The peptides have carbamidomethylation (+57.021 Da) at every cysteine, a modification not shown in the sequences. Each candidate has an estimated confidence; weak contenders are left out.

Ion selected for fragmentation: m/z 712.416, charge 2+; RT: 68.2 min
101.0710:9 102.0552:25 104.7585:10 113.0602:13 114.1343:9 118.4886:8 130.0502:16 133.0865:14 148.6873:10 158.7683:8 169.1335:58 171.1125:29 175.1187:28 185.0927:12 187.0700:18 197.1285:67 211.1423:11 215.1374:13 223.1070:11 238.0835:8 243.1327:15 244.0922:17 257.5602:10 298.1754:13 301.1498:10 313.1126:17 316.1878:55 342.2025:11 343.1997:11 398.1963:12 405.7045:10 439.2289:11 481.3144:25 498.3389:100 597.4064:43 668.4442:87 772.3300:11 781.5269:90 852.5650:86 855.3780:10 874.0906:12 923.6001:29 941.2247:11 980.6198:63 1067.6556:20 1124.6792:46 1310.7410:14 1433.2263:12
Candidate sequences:
- LGEGSGAALAVPLLR (confidence 99%)
Share of listed intensity explained: 70% | Bonds covered: 12 of 14 | Measured neutral mass: 1422.817 Da
Ions assigned:
mz,ion
102.0552,imm(E)
169.1335,int(VP-CO)
171.1125,b2
175.1187,y1
187.0700,int(GE)
197.1285,int(VP)
211.1423,int(PL)
244.0922,int(GEG)
481.3144,y4-NH3
498.3389,y4
597.4064,y5
668.4442,y6
781.5269,y7
852.5650,y8
923.6001,y9
980.6198,y10
1067.6556,y11
1124.6792,y12
1310.7410,y14

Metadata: Digest: trypsin. Fragmentation: HCD; instrument: Q Exactive.